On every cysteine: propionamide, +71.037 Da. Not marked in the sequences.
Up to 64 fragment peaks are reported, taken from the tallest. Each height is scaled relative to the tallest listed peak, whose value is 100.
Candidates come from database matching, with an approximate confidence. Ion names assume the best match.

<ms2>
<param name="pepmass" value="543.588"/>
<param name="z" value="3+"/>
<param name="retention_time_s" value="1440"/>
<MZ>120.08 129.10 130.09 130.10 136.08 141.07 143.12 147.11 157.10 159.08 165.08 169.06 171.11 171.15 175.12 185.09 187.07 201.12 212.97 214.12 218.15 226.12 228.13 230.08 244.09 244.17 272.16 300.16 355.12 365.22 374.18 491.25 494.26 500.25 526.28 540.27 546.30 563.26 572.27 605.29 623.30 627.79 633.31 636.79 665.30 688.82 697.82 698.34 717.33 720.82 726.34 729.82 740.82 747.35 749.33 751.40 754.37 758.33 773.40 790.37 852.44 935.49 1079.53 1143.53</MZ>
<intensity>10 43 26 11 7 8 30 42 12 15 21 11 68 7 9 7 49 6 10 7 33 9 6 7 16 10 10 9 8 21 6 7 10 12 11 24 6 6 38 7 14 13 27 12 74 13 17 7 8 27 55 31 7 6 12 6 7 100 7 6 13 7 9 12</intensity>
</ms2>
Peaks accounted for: 147.11 y1, 218.15 y2, 365.22 y3, 494.26 y4, 623.30 y5, 751.40 y6, 852.44 y7, 500.25 y8 2+, 1143.53 y10, 572.27 y10 2+, 636.79 y11 2+, 665.30 y12 2+, 729.82 y13 2+, 758.33 y14 2+, 171.11 b2, 300.16 b3, 129.10 y1-H2O, 130.09 y1-NH3, 201.12 y2-NH3, 605.29 y5-H2O, 935.49 y8-CH4SO, 491.25 y8-H2O 2+, 1079.53 y10-CH4SO, 540.27 y10-CH4SO 2+, 563.26 y10-H2O 2+, 627.79 y11-H2O 2+, 633.31 y12-CH4SO 2+, 697.82 y13-CH4SO 2+, 720.82 y13-H2O 2+, 726.34 y14-CH4SO 2+, 749.33 y14-H2O 2+, 143.12 a2, 272.16 a3, 159.08 internal-GE-CO, 169.06 internal-GE-H2O, 187.07 internal-GE, 244.09 internal-GEG, 120.08 immonium F
Candidate: LGEGEGSM[+15.9949]TKEEFAK
Reliability: very strong
Also possible: none close
Backbone bonds with an ion: 13 of 14; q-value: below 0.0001; Residues whose order the peaks leave open: G6-S7

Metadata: Sample source (organism): Bos taurus. The proteins were cleaved with trypsin. Instrument: Q Exactive HF.